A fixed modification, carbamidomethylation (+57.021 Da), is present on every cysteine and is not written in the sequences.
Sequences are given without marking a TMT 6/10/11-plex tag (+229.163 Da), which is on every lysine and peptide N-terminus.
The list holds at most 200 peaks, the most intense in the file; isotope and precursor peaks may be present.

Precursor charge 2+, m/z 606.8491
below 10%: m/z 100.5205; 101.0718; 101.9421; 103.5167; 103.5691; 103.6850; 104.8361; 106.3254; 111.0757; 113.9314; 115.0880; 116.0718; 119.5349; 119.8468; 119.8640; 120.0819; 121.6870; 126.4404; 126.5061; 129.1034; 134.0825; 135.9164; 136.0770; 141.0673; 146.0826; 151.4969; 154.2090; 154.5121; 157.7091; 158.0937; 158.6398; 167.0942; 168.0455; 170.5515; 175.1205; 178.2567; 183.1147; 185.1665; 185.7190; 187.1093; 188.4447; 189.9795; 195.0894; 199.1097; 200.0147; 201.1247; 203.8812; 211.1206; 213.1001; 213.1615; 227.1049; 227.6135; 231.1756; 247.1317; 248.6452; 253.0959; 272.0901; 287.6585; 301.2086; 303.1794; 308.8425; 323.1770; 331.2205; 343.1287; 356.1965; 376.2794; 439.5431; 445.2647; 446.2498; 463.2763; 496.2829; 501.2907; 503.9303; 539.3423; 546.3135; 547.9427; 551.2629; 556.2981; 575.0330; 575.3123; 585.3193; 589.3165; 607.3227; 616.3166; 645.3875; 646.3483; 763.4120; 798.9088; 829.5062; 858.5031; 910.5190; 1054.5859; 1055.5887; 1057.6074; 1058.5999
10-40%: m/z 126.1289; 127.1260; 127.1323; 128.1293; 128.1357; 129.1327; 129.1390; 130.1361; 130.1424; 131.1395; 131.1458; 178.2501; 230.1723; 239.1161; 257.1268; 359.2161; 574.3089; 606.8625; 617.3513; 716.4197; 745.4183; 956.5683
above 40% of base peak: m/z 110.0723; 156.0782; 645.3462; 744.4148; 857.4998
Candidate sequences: {"ESQAVLVTH": 0.99}
Elemental formula: C50[13C]4H90N13[15N]O17
Theoretical neutral mass: 1211.6713 Da
Mass error: +10.2 ppm
Bond coverage: 8 of 8
Organism: Desulfitobacterium hafniense
What each peak is: {"156.0782": "y1", "257.1268": "y2", "356.1965": "y3", "359.2161": "b1", "446.2498": "b2", "574.3089": "b3", "645.3462": "b4", "744.4148": "b5", "857.4998": "b6", "956.5683": "b7", "239.1161": "y2-H2O", "556.2981": "b3-H2O", "331.2205": "a1", "546.3135": "a3", "617.3513": "a4", "716.4197": "a5", "829.5062": "a6", "183.1147": "internal-VT-H2O", "185.1665": "internal-VL-CO", "201.1247": "internal-VT", "213.1615": "internal-VL", "101.0718": "immonium Q", "110.0723": "immonium H", "230.1723": "intact tag", "126.1289": "tag reporter", "127.1260": "tag reporter", "127.1323": "tag reporter", "128.1293": "tag reporter", "128.1357": "tag reporter", "129.1327": "tag reporter", "129.1390": "tag reporter", "130.1361": "tag reporter", "130.1424": "tag reporter", "131.1395": "tag reporter", "131.1458": "tag reporter", "111.0757": "immonium H M+1", "231.1756": "intact tag M+1", "575.3123": "b3 M+1", "646.3483": "b4 M+1", "745.4183": "b5 M+1", "858.5031": "b6 M+1"}

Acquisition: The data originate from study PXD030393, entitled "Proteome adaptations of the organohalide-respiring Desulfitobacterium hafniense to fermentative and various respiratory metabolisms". Sample source (organism): Desulfitobacterium hafniense DCB-2. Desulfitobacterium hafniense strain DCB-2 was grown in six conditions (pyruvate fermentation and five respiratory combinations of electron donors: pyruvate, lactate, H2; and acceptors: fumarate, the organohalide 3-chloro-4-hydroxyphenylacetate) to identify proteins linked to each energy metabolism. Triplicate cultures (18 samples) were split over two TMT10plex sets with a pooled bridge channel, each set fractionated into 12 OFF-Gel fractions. The sample: strain: DCB-2; material: cells; extract: OFF-Gel peptide fraction; fraction: 04. Proteolysis was carried out with trypsin. Instrument: Orbitrap Fusion Lumos (fragmentation by HCD).